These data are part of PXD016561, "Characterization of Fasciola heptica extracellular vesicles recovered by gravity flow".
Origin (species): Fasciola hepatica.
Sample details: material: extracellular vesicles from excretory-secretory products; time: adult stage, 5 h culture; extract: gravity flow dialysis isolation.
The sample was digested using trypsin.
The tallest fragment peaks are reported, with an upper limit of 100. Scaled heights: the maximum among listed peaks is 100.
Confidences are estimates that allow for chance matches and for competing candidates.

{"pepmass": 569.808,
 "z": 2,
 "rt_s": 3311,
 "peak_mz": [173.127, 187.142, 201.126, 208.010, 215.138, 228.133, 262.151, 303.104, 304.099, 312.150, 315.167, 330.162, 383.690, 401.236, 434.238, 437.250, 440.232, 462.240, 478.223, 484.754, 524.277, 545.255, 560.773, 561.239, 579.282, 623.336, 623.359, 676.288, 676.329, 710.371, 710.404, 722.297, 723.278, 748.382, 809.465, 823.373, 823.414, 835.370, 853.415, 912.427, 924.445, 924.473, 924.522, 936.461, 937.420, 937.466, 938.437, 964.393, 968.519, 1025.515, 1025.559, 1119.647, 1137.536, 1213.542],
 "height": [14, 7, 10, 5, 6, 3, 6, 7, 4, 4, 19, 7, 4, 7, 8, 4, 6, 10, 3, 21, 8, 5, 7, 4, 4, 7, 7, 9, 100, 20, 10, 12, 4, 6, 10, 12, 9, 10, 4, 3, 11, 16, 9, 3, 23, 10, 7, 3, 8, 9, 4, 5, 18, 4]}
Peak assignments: 437.250 -> y3, 524.277 -> y4, 623.359 -> y5, 710.371 -> y6, 809.465 -> y7, 924.473 -> y8, 1025.515 -> y9, 215.138 -> b2, 330.162 -> b3, 312.150 -> b3-H2O, 187.142 -> a2
Peptide matches:
1. LTDVSVSYVR [very high]
Modifications: none | Explained intensity: 18% | Cleavages seen: 7 of 9 | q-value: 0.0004 | Protein match: Uncharacterized protein (D915_000618, A0A4E0S391) | Location: 28-37 | Residues the ladder does not order: Y8-R10